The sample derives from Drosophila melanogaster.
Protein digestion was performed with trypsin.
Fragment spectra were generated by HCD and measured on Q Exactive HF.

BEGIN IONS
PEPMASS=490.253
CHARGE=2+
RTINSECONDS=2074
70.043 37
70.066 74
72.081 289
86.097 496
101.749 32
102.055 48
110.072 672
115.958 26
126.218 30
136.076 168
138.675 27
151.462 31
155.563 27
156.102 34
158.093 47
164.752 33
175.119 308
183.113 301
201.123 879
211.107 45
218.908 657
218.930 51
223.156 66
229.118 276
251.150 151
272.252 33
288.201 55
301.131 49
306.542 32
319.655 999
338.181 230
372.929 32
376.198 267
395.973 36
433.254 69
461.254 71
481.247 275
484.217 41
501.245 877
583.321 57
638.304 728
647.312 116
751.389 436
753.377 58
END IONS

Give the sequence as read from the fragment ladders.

The precursor sits at m/z 490.253 with charge 2+, so the neutral mass is 978.491 Da.

y ions in order from the C-terminus, measured from water plus a proton (19.018):
y1 175.119: +156.101 = R
y2 338.181: +163.062 = Y
y3 501.245: +163.064 = Y
y4 638.304: +137.059 = H
y5 751.389: +113.085 = L/I
From: last y ion; to: whole peptide (MH+); difference: 228.11 = a mass that would fit D + L/I, or E + V, or M + P

Putting the steps together: {228.11}LHYYR. This is not a full sequence. Any L could be I.

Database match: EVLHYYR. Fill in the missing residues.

The gap of 228.11 is EV, calculated 228.111.
Total: 978.492 Da calculated, 978.491 Da from the precursor.

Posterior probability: 99%
Assignments:
| m/z | ion |
|---|---|
| 319.655 | y4^2+ |
| 201.123 | a2 |
| 501.245 | y3 |
| 638.304 | y4 |
| 110.072 | imm(H) |
| 86.097 | imm(L/I) |
| 751.389 | y5 |
| 175.119 | y1 |
| 72.081 | imm(V) |
| 229.118 | b2 |
| 481.247 | prec-H2O^2+ |
| 376.198 | y5^2+ |
| 338.181 | y2 |
| 136.076 | imm(Y) |
| 251.150 | int LH |
| 461.254 | b4-H2O |
| 223.156 | int LH-CO |
| 301.131 | int HY |
| 102.055 | a1 |
| 158.093 | y1-NH3 |
| 211.107 | b2-H2O |
| 484.217 | y3-NH3 |